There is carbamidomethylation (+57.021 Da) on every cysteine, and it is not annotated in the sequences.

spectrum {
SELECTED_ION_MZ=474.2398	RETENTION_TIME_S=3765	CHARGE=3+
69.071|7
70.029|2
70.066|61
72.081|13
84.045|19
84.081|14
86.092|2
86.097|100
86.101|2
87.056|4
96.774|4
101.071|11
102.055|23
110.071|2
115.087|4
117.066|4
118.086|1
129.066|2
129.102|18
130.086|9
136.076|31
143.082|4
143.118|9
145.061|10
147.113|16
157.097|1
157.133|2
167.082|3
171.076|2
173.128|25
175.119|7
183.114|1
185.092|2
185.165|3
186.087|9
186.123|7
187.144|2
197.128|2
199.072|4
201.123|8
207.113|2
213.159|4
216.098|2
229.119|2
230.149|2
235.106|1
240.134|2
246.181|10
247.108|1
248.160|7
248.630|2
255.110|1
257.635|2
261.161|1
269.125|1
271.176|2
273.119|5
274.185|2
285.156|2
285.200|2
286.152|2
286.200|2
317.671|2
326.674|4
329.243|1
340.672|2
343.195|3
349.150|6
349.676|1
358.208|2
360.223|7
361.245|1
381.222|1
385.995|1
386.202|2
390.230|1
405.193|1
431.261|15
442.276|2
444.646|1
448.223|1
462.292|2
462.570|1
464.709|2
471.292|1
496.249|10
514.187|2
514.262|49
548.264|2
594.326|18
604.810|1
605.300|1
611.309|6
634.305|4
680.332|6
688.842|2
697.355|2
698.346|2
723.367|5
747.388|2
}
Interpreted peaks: 147.113 y1 +K, 246.181 y2 +V, 360.223 y3 +N, 431.261 y4 +A, 594.326 y5 +Y, 723.367 y6 +E, 286.152 b2 +ER, 514.262 b4 +LD, 257.635 b4(2+), 611.309 b5 +P, 698.346 b6 +S, 349.676 b6(2+), 129.102 y1-18, 130.086 y1-17, 343.195 y3-17, 269.125 b2-17, 381.222 b3-18, 496.249 b4-18, 248.630 b4-18(2+), 680.332 b6-18, 340.672 b6-18(2+), 405.193 b7-18(2+), 102.055 a1, 157.097 int(PS-28), 167.082 int(PS-18), 185.092 int(PS), 186.087 int(AN), 201.123 int(LD-28), 207.113 int(YA-28), 229.119 int(LD), 235.106 int(YA), 285.156 int(ANV), 349.150 int(YAN), 70.066 immonium P, 72.081 immonium V, 84.045 immonium E-18, 84.081 immonium K-17, 86.097 immonium L/I, 87.056 immonium N, 136.076 immonium Y
ID: ERLDPSEYANVK (prob. 99%)
Calculated monoisotopic mass: 1419.6994 Da; Intensity explained: 72%; Cleavages seen: 9 of 11; Taxon: Escherichia coli; Neutral mass: 1419.698 Da

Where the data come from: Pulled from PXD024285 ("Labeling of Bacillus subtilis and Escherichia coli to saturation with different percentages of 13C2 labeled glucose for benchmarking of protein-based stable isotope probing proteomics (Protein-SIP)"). Species listed for the study: Escherichia coli and Bacillus subtilis subsp. subtilis 6051-HGW. Sample conditions: strain: K12; material: cells; medium: M9 minimal medium with glucose; treatment: glucose-2-13C labeling; dose: 0% 13C2 glucose (natural abundance). The digest was prepared with trypsin. Peptides were fragmented with HCD and the spectra were recorded on Q Exactive Plus.